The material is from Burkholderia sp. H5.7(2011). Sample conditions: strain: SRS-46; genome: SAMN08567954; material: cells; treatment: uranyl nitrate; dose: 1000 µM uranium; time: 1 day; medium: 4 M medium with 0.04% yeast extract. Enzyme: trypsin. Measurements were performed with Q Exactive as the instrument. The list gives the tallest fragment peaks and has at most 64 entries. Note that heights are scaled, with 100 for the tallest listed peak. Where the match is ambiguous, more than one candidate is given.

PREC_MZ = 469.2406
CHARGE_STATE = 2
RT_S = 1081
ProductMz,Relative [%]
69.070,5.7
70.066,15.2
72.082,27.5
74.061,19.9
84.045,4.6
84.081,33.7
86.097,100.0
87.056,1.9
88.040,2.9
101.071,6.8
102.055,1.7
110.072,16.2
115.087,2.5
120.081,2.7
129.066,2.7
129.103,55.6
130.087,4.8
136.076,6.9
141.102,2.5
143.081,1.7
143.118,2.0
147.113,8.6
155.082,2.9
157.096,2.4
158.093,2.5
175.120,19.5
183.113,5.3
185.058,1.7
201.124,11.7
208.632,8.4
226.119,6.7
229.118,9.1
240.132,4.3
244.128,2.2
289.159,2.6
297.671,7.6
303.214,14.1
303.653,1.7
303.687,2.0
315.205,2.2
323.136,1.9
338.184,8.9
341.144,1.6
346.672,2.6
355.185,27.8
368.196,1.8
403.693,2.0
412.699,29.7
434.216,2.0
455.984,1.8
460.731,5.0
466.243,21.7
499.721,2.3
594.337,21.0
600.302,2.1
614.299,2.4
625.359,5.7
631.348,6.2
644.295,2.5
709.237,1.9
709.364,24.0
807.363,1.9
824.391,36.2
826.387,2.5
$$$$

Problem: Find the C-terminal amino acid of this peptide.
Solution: Arginine (R).

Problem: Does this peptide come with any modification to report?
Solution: No modifications to list.

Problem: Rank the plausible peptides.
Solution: IDDKQYR - 0.99

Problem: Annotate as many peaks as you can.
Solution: 86.097 [imm. L/I]; 824.391 [y6]; 84.081 [imm. K-NH3]; 412.699 [y6 2+]; 355.185 [y5 2+]; 709.364 [y5]; 466.243 [y3]; 594.337 [y4]; 175.120 [y1]; 201.124 [a2]; 229.118 [b2]; 338.184 [y2]; 297.671 [y4 2+]; 136.076 [imm. Y]; 101.071 [imm. Q]; 460.731 [precursor-NH3 2+]; 84.045 [imm. Q-NH3]; 88.040 [imm. D]; 289.159 [y4-NH3 2+]; 346.672 [y5-NH3 2+]; 158.093 [y1-NH3]; 244.128 [internal DK]; 600.302 [b5]; 403.693 [y6-H2O 2+]; 807.363 [y6-NH3]

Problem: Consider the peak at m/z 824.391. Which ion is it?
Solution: What appears at m/z 824.391 is y6, namely the last 6 residues (DDKQYR), charge 1+.

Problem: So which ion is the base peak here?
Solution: m/z 86.097 is imm. L/I: the immonium ion of leucine or isoleucine.